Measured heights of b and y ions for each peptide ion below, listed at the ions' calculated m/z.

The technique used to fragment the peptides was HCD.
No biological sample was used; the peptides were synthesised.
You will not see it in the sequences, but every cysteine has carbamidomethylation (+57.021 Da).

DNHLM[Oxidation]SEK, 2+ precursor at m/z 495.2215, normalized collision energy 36
147.11 [100] (y1)
276.16 [20] (y2)
363.19 [34] (y3)
367.14 [73] (b3)
380.69 [24] (y6++)
480.22 [23] (b4)
510.22 [18] (y4)
623.31 [36] (y5)
627.26 [11] (b5)

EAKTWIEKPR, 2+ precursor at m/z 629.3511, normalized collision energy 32
175.12 [15] (y1)
272.17 [25] (y2)
329.18 [13] (b3)
400.27 [29] (y3)
414.74 [6] (y6++)
430.23 [20] (b4)
465.26 [11] (y7++)
529.31 [81] (y4)
529.31 [81] (y8++)
564.83 [16] (y9++)
616.31 [6] (b5)
642.39 [57] (y5)
729.39 [3] (b6)
828.47 [94] (y6)
929.52 [100] (y7)
1057.62 [6] (y8)

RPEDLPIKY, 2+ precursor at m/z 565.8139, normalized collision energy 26
182.08 [5] (y1)
254.16 [1] (b2)
306.16 [1] (b5++)
310.18 [28] (y2)
354.69 [9] (b6++)
383.20 [1] (b3)
411.23 [1] (b7++)
423.26 [1] (y3)
475.28 [6] (b8++)
498.23 [14] (b4)
520.31 [4] (y4)
611.31 [19] (b5)
633.40 [9] (y5)
708.37 [2] (b6)
748.42 [1] (y6)
821.45 [100] (b7)
949.55 [5] (b8)
974.52 [1] (y8)

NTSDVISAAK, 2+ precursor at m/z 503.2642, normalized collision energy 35
147.11 [30] (y1)
216.10 [48] (b2)
218.15 [30] (y2)
289.19 [27] (y3)
303.13 [2] (b3)
376.22 [85] (y4)
418.16 [5] (b4)
489.30 [67] (y5)
588.37 [44] (y6)
703.40 [59] (y7)
790.43 [100] (y8)
891.48 [9] (y9)

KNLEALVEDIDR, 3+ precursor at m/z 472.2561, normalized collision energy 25
175.12 [9] (y1)
202.12 [2] (y3++)
259.63 [1] (y4++)
278.66 [1] (b5++)
290.15 [15] (y2)
324.15 [4] (y5++)
335.20 [5] (b6++)
356.23 [2] (b3)
373.69 [16] (y6++)
384.73 [5] (b7++)
403.23 [17] (y3)
430.23 [1] (y7++)
449.26 [1] (b8++)
485.27 [4] (b4)
506.77 [1] (b9++)
518.26 [52] (y4)
556.31 [44] (b5)
647.30 [97] (y5)
669.39 [100] (b6)
746.37 [23] (y6)
768.46 [20] (b7)
859.45 [1] (y7)
897.50 [1] (b8)
1012.53 [1] (b9)

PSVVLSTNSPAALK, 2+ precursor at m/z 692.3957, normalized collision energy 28
147.11 [12] (y1)
185.09 [23] (b2)
260.20 [8] (y2)
284.16 [67] (b3)
383.23 [62] (b4)
496.31 [26] (b5)
499.32 [12] (y5)
501.28 [5] (y10++)
583.34 [6] (b6)
586.36 [9] (y6)
600.35 [4] (y12++)
700.40 [11] (y7)
801.45 [24] (y8)
888.48 [100] (y9)
1001.56 [84] (y10)
1100.63 [43] (y11)
1124.59 [6] (b12)
1199.70 [13] (y12)
1286.73 [10] (y13)

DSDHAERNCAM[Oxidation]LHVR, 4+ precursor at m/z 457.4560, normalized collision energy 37
175.12 [63] (y1)
203.07 [17] (b2)
206.13 [57] (y3++)
262.67 [9] (y4++)
274.19 [89] (y2)
336.19 [1] (y5++)
362.47 [2] (b9+++)
371.71 [2] (y6++)
411.25 [100] (y3)
455.15 [6] (b4)
458.22 [11] (y11+++)
463.19 [8] (b8++)
503.91 [10] (y12+++)
524.33 [46] (y4)
526.19 [6] (b5)
542.25 [2] (y13+++)
543.21 [38] (b9++)
578.73 [26] (b10++)
651.31 [5] (y10++)
652.24 [3] (b11++)
671.37 [6] (y5)
686.83 [12] (y11++)
1156.44 [2] (b10)

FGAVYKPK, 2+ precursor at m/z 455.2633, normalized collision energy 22
147.11 [3] (y1)
205.10 [59] (b2)
244.17 [23] (y2)
276.13 [63] (b3)
317.70 [3] (y5++)
353.22 [35] (y6++)
372.26 [12] (y3)
375.20 [22] (b4)
381.73 [27] (y7++)
535.32 [100] (y4)
538.27 [6] (b5)
634.39 [60] (y5)
666.36 [3] (b6)
705.43 [54] (y6)
762.45 [75] (y7)

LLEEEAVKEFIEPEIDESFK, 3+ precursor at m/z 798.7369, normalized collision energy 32
147.11 [5] (y1)
227.18 [37] (b2)
294.18 [7] (y2)
356.22 [8] (b3)
381.21 [11] (y3)
482.73 [45] (y8++)
485.26 [4] (b4)
510.26 [18] (y4)
521.28 [5] (b9++)
594.81 [1] (b10++)
614.30 [3] (b5)
625.28 [21] (y5)
685.34 [9] (b6)
738.37 [23] (y6)
784.41 [9] (b7)
805.90 [8] (y13++)
855.44 [3] (y14++)
867.41 [13] (y7)
890.95 [2] (y15++)
912.50 [2] (b8)
955.48 [4] (y16++)
964.46 [100] (y8)
1020.00 [6] (y17++)
1041.55 [14] (b9)
1084.52 [16] (y18++)
1093.50 [22] (y9)
1141.06 [4] (y19++)
1188.61 [16] (b10)
1206.59 [11] (y10)
1301.70 [3] (b11)
1353.66 [9] (y11)
1430.74 [4] (b12)
1482.70 [7] (y12)
1610.79 [4] (y13)
1709.86 [1] (y14)
1780.90 [1] (y15)

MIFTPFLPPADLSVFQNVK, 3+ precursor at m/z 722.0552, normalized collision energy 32
147.11 [100] (y1)
245.13 [24] (b2)
246.18 [15] (y2)
360.22 [13] (y3)
488.28 [23] (y4)
635.35 [98] (y5)
657.86 [50] (y12++)
734.42 [49] (y6)
821.45 [86] (y7)
934.54 [15] (y8)
1120.60 [18] (y10)
1217.65 [25] (y11)
1230.62 [14] (b11)

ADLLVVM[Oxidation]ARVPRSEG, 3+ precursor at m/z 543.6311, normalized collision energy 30
187.07 [9] (b2)
273.14 [1] (y5++)
300.16 [21] (b3)
400.72 [1] (y7++)
413.24 [5] (b4)
436.24 [2] (y8++)
509.76 [4] (y9++)
512.31 [1] (b5)
545.27 [1] (y5)
559.29 [39] (y10++)
608.83 [100] (y11++)
644.34 [1] (y6)
665.37 [68] (y12++)
721.91 [22] (y13++)
779.42 [7] (y14++)

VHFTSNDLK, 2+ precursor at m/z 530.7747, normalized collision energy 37
147.11 [34] (y1)
237.13 [100] (b2)
260.20 [45] (y2)
375.22 [8] (y3)
384.20 [26] (b3)
481.24 [21] (y8++)
485.25 [3] (b4)
489.27 [7] (y4)
572.28 [1] (b5)
576.30 [14] (y5)
677.35 [25] (y6)
686.33 [2] (b6)
801.35 [8] (b7)
824.41 [44] (y7)
914.44 [1] (b8)
961.47 [2] (y8)

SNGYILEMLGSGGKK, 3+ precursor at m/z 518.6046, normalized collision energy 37
147.11 [35] (y1)
202.08 [24] (b2)
259.10 [18] (b3)
275.21 [16] (y2)
389.25 [16] (y4)
422.17 [3] (b4)
476.28 [14] (y5)
510.28 [9] (y10++)
533.30 [100] (y6)
566.82 [7] (y11++)
646.39 [45] (y7)
777.43 [46] (y8)
906.47 [45] (y9)
1019.56 [37] (y10)